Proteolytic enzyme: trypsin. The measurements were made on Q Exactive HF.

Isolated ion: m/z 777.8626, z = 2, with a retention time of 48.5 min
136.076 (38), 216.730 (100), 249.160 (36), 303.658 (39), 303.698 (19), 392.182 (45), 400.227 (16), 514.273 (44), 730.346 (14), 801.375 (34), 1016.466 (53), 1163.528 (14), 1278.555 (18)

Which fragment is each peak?
400.227 -> y3 +PQR | 514.273 -> y4 +N | 730.346 -> y6 +TD | 801.375 -> y7 +A | 1016.466 -> y9 +SQ | 1163.528 -> y10 +F | 1278.555 -> y11 +D | 392.182 -> b3 +IYD | 249.160 -> a2 | 136.076 -> immonium Y

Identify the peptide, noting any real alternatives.
IYDFSQATDNPQR
Chance of being right: 99%

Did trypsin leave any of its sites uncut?
No missed cleavages.